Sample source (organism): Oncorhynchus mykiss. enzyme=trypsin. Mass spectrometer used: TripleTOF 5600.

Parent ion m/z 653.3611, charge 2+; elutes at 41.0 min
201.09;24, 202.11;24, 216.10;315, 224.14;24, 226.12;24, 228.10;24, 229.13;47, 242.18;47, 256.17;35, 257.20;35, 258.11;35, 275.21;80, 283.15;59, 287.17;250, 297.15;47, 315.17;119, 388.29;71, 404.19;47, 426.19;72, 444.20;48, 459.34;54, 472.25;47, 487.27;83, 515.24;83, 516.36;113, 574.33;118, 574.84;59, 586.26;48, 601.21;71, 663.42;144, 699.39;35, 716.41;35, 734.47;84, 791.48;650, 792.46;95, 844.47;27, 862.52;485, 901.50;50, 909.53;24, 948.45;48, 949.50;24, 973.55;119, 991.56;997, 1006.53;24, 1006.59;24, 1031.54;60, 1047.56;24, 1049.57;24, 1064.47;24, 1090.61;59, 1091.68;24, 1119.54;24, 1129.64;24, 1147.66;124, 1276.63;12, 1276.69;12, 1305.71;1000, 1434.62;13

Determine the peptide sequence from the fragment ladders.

The 2+ precursor ion, m/z 653.3611, has neutral mass 1304.708 Da.

y series (read from the C-terminus; start 19.018, water plus a proton):
y2 275.21: +256.19 = a mass that would fit K + K
y3 388.29: +113.08 = L/I
y? 516.36: +128.07 = a gap that may be Q, or A + G (this step gives no order)
y? 663.42: +147.06 = F
y? 734.47: +71.05 = A
y? 791.48: +57.01 = G
y? 862.52: +71.04 = A
y? 991.56: +129.04 = E
y? 1090.61: +99.05 = V
From the last y ion up to MH+: 215.10 = a gap that may be N + T, or Q + S (this step gives no order)

b series, reading in from the N-terminus, initial value a proton (1.007):
b? 216.10: +215.09 = a gap that may be N + T, or Q + S (this step gives no order)
b? 315.17: +99.07 = V
b? 444.20: +129.03 = E
b? 515.24: +71.04 = A

Sequence with mass gaps: <215.09>VEAGAF<128.07>L<256.19>. L = Leu or Ile.

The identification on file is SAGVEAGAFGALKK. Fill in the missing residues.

215.09 = SAG (calculated 215.091)
128.07 = GA (calculated 128.059)
256.19 = KK (calculated 256.190)
The whole peptide comes to 1304.709 Da, against 1304.708 measured.

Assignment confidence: 99%
Labelled peaks:
mz,ion
216.10,b3
242.18,int. LK
257.20,y2-H2O
258.11,int. EAG
275.21,y2
287.17,a4
297.15,b4-H2O
315.17,b4
388.29,y3
444.20,b5
487.27,y10-H2O++
515.24,b6
516.36,y5
574.33,y12++
663.42,y6
734.47,y7
791.48,y8
862.52,y9
973.55,y10-H2O
991.56,y10
1031.54,b12
1090.61,y11
1129.64,y12-H2O
1147.66,y12
1305.71,precursor